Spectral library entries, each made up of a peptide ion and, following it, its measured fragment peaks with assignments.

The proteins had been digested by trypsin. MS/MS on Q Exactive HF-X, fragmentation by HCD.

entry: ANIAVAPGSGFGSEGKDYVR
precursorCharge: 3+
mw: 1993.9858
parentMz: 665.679
          mass/charge    Relative intensity                 label
              120.083                     5                imm. F
              129.104                    16
              136.078                    10                imm. Y
              169.063                     6                b2-NH3
              171.115                     8               int. AV
              175.122                    22                    y1
              184.075                     5
              186.090                    50                    b2
              199.183                    12
              201.126                    27
              212.070                     7
              226.158                     8
              229.096                    15
              229.122                     6
              242.153                     5              int. AVA
              244.132                     6               int. KD
              249.163                     5
              271.180                     7                    a3
              288.207                     7
              299.175                    24                    b3
              315.208                    14
              325.192                     6             int. VAPG
              344.124                     9
              353.185                     6                b4-NH3
              370.214                    11                    b4
              386.244                     6
              401.293                     6
              436.238                     6
              437.244                    14
              455.194                     5
              470.790                     7
              493.815                     6
              514.381                     5
              551.332                     5
              571.292                     7
              575.223                     5
              608.358                     8
              630.320                     5
              643.429                     8
              647.854                     5
              648.337                     6
              651.319                     5                 y12++
              656.363                    19
              656.861                    36
              679.826                     6                 y13++
              680.322                     8         y13++ isotope
              719.352                     8             y14-H2O++
              728.357                   100                 y14++
              737.409                     5                    y6
              758.460                    24
              763.875                    39                 y15++
              801.915                     5
              802.419                     6
              813.413                     7                 y16++
              848.932                     8                 y17++
              857.523                    26
              985.617                     7
              986.629                     8
             1010.504                     9                    y9
             1100.656                     6
             1101.649                     9
             1104.480                    16
             1105.499                    11
             1455.704                     6                   y14
//
Reliability: 0.99

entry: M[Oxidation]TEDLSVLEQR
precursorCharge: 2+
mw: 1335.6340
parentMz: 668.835
          mass/charge    Relative intensity                 label
              110.073                    22
              115.088                     5
              120.083                    10
              129.068                     6
              129.104                    23
              134.047                     7
              136.078                    57
              141.104                    23
              143.120                     7
              147.115                     6
              157.099                     6
              169.100                    78
              171.117                     9
              175.122                    16                    y1
              185.095                     6              b2-CH4SO
              210.028                     5
              221.099                    13                    a2
              233.116                    65
              240.174                     9
              249.094                    30                    b2
              261.128                     8
              268.169                    31
              303.182                    19                    y2
              332.167                    11
              360.168                     6
              378.136                     7                    b3
              401.209                    56
              431.235                     6
              432.228                    17                    y3
              467.765                     6
              468.266                    10
              475.155                     5                b4-H2O
              493.168                    16                    b4
              516.292                     8
              516.792                    17
              530.272                     5
              545.312                    28                    y4
              564.274                     9
              565.278                    12
              644.381                    18                    y5
              658.372                     6
              659.829                     7          parent-H2O++
              731.415                    47                    y6
              744.460                     6
              754.436                     5
              770.452                    19
              771.455                    34
              844.501                    19                    y7
              906.526                     7
              907.523                     9
              916.510                     8
              917.506                    10
              933.518                    20
              934.520                    56
              935.523                    85
              959.529                    29                    y8
             1075.620                     9
             1085.602                     8
             1088.573                    23                    y9
             1101.610                     8
             1102.614                    35
             1103.614                   100
             1189.620                     7                   y10
             1199.607                     7
//
Reliability: 0.99

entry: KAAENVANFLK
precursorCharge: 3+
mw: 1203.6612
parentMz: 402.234
          mass/charge    Relative intensity                 label
              104.055                    36
              110.073                     9
              120.083                    68                imm. F
              127.089                    42              b3-H2O++
              129.104                    83                y1-H2O
              130.088                    35                y1-NH3
              136.078                     9
              143.120                    20
              147.115                    79                    y1
              157.136                    91
              169.100                    11
              175.093                    46
              185.131                    46
              186.090                    36
              203.088                    18
              226.158                    13
              234.127                    17
              235.123                    34
              242.190                     9                y2-H2O
              244.169                    84
              251.125                    36
              260.200                    42                    y2
              262.121                    19
              271.180                    15                    b3
              275.212                    15
              275.657                    22
              280.134                     9
              284.662                    32
              300.159                     9
              316.204                    10
              316.702                    23
              333.159                    47              int. ANF
              357.255                    33
              375.200                    10
              388.295                    13
              400.224                    27                    b4
              405.719                    30
              407.271                    21                    y3
              423.139                    18
              451.199                    41
              452.215                     9
              470.339                    10
              471.239                    38
              479.231                    20
              497.242                    81                b5-NH3
              503.326                    12
              504.285                    26                y4-NH3
              506.758                    24
              514.269                    59                    b5
              521.316                    60                    y4
              522.328                    13
              541.376                    10
              550.271                    12
              592.354                   100                    y5
              596.313                    14                b6-NH3
              613.339                    25                    b6
              619.319                    10
              632.403                    11
              663.359                    47
              665.285                    12
              689.421                    14
              736.336                    10
              810.429                    75
              941.469                    14
//
Reliability: 0.99